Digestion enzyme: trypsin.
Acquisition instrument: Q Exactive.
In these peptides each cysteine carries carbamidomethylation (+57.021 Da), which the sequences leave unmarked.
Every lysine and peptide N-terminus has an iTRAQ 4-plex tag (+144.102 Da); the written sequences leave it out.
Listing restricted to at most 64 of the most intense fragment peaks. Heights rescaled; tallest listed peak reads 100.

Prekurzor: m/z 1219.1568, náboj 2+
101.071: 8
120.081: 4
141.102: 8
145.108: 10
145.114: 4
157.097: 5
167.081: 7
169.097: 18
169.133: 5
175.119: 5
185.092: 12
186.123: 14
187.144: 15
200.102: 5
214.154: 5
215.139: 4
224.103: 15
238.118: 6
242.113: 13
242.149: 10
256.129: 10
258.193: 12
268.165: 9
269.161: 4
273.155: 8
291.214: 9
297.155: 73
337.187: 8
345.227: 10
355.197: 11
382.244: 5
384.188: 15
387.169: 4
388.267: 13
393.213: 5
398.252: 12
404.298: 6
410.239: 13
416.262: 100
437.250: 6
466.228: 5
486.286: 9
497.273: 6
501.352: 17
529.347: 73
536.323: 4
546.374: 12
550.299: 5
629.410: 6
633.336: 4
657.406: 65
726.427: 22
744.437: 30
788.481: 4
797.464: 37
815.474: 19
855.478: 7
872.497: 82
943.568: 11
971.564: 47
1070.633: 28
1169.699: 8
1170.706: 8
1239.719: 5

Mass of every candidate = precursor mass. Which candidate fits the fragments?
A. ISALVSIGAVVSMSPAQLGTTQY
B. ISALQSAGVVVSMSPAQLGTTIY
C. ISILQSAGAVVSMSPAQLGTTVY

B

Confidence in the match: almost certain
Identified fragments: b1 (258.193); b2 (345.227); b3 (416.262); b4 (529.347); b5 (657.406); b6 (744.437); b7 (815.474); b8 (872.497); b9 (971.564); b10 (1070.633); b11 (1169.699); b3-H2O (398.252); b6-H2O (726.427); b7-H2O (797.464); a3 (388.267); a4 (501.352); a5 (629.410); a9 (943.568); internal PA-CO (141.102); internal GV (157.097); internal SP-H2O (167.081); internal PA (169.097); internal SP (185.092); internal TI-CO (187.144); internal AQ (200.102); internal LQ-CO (214.154); internal TI (215.139); internal SPA-H2O (238.118); internal LQ (242.149); internal SPA (256.129); internal PAQ (297.155); internal SPAQ (384.188); internal MSPA (387.169); internal PAQL (410.239); imm Q (101.071); tag ion (145.108); b11 isotope (1170.706)